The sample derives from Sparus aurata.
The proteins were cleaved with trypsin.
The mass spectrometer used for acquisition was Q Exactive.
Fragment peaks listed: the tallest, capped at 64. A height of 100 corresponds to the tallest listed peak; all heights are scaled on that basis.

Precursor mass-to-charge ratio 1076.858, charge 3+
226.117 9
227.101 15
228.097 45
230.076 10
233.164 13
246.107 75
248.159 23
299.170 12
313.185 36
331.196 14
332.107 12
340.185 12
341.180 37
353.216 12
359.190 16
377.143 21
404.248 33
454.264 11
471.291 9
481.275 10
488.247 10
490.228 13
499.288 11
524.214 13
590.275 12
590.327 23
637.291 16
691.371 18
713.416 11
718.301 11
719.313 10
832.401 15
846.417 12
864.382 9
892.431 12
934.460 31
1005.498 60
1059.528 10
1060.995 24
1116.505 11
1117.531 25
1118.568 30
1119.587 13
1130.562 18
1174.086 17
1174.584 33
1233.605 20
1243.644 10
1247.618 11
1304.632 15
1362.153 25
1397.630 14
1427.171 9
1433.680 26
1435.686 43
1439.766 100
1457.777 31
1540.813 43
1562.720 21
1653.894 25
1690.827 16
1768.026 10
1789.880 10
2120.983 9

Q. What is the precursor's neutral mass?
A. 3227.552 Da; that is (m/z − 1.00728) times 3.

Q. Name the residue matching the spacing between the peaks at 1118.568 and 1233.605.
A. Observed 115.037, residue mass 115.027, matched to aspartate (D).

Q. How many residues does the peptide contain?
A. 29 residues long.

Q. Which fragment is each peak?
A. 228.097 (b3-H2O+), 230.076 (internal DN), 246.107 (b3+), 248.159 (y2+), 299.170 (internal IAN), 331.196 (a4+), 332.107 (internal TDD), 341.180 (b4-H2O+), 359.190 (b4+), 377.143 (internal FDN), 404.248 (y4+), 488.247 (b5-H2O+), 490.228 (internal IFDN), 524.214 (internal FDNF), 590.327 (y5+), 691.371 (y6+), 718.301 (b7-NH3+), 864.382 (b8-H2O+), 934.460 (y8+), 1005.498 (y9+), 1060.995 (y19++), 1117.531 (y20++), 1118.568 (y10+), 1174.086 (y21++), 1174.584 (y21++ isotope), 1233.605 (y11+), 1247.618 (y22++), 1304.632 (y23++), 1362.153 (y24++), 1427.171 (y25-NH3++), 1433.680 (y13+), 1435.686 (y25++), 1562.720 (y14+), 1690.827 (y15+), 1789.880 (y16+), 2120.983 (y19+)

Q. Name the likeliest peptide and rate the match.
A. SGTIFDNFLITDDVKEAEDIANETWGVTK (high, 99%)